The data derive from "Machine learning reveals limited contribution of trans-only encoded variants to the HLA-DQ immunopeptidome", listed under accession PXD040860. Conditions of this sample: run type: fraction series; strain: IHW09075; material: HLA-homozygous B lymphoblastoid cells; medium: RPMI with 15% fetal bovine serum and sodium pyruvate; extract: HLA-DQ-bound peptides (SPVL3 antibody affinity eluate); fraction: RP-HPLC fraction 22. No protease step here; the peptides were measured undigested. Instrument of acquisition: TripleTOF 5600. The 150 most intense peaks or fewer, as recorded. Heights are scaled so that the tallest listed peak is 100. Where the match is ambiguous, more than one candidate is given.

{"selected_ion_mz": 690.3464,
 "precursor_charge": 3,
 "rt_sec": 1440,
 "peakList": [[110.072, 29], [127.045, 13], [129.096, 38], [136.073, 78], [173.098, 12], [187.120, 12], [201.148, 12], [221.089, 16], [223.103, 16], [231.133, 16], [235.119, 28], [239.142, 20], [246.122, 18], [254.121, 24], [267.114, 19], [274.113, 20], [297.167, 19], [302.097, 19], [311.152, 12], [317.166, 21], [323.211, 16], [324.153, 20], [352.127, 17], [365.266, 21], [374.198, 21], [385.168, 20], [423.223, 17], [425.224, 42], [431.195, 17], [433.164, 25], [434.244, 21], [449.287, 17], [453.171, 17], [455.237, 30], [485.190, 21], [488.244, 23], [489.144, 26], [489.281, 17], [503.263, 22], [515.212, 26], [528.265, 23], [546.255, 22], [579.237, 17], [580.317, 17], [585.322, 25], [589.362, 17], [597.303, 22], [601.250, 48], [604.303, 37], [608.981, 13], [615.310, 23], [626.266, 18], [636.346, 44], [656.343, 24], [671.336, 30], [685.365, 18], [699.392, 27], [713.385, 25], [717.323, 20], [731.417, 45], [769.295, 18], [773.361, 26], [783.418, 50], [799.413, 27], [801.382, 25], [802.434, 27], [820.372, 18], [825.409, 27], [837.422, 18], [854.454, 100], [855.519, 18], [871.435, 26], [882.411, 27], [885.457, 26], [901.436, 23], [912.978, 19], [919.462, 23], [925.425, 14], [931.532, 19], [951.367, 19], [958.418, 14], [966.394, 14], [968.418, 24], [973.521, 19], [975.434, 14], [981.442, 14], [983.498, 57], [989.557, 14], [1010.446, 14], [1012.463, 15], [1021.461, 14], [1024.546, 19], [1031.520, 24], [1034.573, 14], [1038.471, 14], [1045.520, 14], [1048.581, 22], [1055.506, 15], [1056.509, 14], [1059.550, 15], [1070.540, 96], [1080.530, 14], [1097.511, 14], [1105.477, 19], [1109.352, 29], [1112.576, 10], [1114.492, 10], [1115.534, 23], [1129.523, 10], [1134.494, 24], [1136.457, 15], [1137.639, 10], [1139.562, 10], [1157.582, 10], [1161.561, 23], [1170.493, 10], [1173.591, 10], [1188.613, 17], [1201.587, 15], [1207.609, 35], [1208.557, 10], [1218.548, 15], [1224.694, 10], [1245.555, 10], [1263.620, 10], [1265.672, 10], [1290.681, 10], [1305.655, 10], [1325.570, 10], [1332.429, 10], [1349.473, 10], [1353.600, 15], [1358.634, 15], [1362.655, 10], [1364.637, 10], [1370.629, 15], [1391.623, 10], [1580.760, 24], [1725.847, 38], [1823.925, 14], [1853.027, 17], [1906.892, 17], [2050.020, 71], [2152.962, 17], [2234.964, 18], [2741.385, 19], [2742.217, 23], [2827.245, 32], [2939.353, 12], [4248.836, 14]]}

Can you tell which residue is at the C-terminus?
Arginine [R].

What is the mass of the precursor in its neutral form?
Result 2068.017 Da; calc: (m/z − 1.00728) × 3.

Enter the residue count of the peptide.
Residues: 17.

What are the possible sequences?
EDVKNLYHSEAFSINFR
Confidence: 99%

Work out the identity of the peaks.
y7 854.454 | y9 1070.540 | Imm-Y 136.073 | y8 983.498 | y6 783.418 | y5 636.346 | y14 1725.847 | y10(2+) 604.303 | y10 1207.609 | Imm-H 110.072 | y13(2+) 799.413 | b6 699.392 | y13-NH3 1580.760 | int. NLYH 528.265 | b12(2+) 717.323 | y15(2+) 912.978 | y7-NH3 837.422 | b7-NH3(2+) 423.223 | y11 1370.629 | y11-NH3 1353.600 | y15(3+) 608.981